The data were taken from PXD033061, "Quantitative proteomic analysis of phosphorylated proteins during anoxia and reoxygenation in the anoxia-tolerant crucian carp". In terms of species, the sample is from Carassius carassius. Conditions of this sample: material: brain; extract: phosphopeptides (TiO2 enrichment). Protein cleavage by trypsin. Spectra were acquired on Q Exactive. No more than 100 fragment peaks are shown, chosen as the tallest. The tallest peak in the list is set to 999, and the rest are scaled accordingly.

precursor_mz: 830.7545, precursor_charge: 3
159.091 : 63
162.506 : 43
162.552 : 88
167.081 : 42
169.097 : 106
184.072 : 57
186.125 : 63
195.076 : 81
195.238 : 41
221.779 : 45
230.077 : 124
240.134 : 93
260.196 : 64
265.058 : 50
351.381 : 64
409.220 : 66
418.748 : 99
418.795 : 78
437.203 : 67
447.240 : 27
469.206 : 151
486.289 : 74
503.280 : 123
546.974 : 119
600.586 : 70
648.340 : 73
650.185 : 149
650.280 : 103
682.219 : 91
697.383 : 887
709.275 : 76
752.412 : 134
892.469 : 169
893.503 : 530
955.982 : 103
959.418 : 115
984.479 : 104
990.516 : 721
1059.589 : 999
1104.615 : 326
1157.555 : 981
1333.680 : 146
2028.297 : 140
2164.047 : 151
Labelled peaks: 260.20 is y2 | 486.29 is y4 | 697.38 is y6 | 893.50 is y8 | 1157.56 is y10 | 230.08 is b2 | 469.21 is b5 | 984.48 is b10 | 1333.68 is b13 | 1059.59 is y10-H3PO4 | 169.10 is internal-PA | 240.13 is internal-PAA | 265.06 is internal-PS(+79.97) | 409.22 is internal-ASLH
Call: NDPAALMASLHLVPS(+79.97)PVPNPEIK (confidence 0.90)
Calculated monoisotopic mass: 2489.2389 Da
Precursor error: +1.1 ppm
Intensity explained: 55%
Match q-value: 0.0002
Precursor neutral mass: 2489.242 Da
Stretches of unproven order: N1-D2, P3-A5, L6-L10, H11-V13, P14-S15, P16-V17, P18-N19, P20-E21, I22-K23